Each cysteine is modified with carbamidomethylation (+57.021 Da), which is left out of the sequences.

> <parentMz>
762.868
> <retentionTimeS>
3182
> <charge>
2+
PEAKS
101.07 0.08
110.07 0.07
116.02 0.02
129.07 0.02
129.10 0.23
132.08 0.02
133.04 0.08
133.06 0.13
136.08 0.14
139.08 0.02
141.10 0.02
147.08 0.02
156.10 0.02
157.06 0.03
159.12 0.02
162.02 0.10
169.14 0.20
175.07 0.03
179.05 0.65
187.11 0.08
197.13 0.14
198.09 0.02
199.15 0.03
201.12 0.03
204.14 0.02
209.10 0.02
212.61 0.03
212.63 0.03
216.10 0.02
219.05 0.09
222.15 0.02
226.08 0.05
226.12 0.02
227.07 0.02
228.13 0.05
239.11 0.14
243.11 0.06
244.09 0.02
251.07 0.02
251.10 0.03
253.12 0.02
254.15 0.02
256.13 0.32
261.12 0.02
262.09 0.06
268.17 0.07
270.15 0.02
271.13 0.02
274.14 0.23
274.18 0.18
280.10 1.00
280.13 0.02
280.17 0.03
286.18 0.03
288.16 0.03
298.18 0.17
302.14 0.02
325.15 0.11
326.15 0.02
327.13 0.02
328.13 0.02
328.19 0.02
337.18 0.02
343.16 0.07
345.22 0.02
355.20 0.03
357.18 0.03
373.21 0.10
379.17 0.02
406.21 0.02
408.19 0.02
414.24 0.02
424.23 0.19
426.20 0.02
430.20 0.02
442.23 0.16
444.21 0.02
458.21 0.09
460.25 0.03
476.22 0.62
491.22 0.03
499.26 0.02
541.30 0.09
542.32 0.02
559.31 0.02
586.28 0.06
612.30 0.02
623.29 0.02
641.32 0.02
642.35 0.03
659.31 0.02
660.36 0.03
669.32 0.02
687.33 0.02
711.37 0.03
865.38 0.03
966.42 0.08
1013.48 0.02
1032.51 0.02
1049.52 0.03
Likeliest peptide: SSVVSVTSSSQPVTC
Probability: 0.99
Molecular formula: C61H105N17O26S
Calculated monoisotopic mass: 1523.7137 Da
Bond coverage: 10 of 14
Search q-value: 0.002
Observed mass: 1523.721 Da
Peptide ends: one end was not made by the enzyme
Fragment matches: 280.10 [y2]; 179.05 [y1]; 476.22 [y4]; 256.13 [b3-H2O]; 274.14 [b3]; 169.14 [PV-CO internal]; 298.18 [PVT internal]; 442.23 [b5-H2O]; 197.13 [PV internal]; 373.21 [b4]; 458.21 [y4-H2O]; 541.30 [b6-H2O]; 966.42 [y9]; 187.11 [SV internal]; 133.04 [immonium C(cam)]; 101.07 [immonium Q]; 262.09 [y2-H2O]; 280.17 [PVT-H2O internal]; 1049.52 [b11]; 460.25 [b5]; 157.06 [b2-H2O]; 175.07 [b2]; 201.12 [VT internal]; 865.38 [y8]; 642.35 [b7-H2O]; 355.20 [b4-H2O]; 288.16 [SVT internal]; 660.36 [b7]; 199.15 [VV internal]; 198.09 [SQ-H2O internal]; 216.10 [SQ internal]; 345.22 [a4]; 159.12 [SV-CO internal]; 559.31 [b6]; 270.15 [SVT-H2O internal]; 226.12 [QP internal]; 379.17 [y3]; 147.08 [a2]

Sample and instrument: Taxonomy: Oryctolagus sp. 'Rabbit_OD'. Experimental condition: material: purified SUMO-remnant antibody; treatment: cross-linked with NQTGG peptide (DSS). Digestion of the proteins employed chymotrypsin.